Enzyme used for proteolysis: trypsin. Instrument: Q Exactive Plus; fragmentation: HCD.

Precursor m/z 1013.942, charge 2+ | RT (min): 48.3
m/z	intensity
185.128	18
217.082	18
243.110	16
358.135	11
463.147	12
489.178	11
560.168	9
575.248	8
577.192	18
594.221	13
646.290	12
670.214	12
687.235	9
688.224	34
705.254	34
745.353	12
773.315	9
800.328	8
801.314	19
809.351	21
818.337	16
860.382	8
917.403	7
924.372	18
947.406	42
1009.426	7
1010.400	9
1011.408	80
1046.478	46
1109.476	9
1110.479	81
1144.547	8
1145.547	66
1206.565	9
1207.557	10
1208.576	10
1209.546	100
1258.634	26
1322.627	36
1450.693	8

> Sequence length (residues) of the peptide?
17 residues long.

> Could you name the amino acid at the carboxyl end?
Arginine, i.e. R.

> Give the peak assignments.
y10 1209.546
y9 1110.479
y8 1011.408
y10-64 1145.547
y9-64 1046.478
y8-64 947.406
y11 1322.627
b6-17 688.224
b6 705.254
y11-64 1258.634
y6 809.351
b7-17 801.314
y7 924.372
y1 185.128
b2 217.082
b5 577.192
b7 818.337
NQ internal 243.110
b4 463.147
y6-64 745.353
y5 646.290
DNQ internal 358.135
MDNQ internal 489.178
b6-18 687.235
b5-17 560.168
y7-64 860.382
y12 1450.693
y4 575.248
b7-18 800.328
b8 917.403

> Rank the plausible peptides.
TDMDNQIVVSDYAQM[Oxidation]DR[Label:13C(6)15N(4)]
Posterior probability: 99%

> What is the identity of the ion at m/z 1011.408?
m/z 1011.408: y8, the last 8 residues (SDYAQMDR), charge 1+.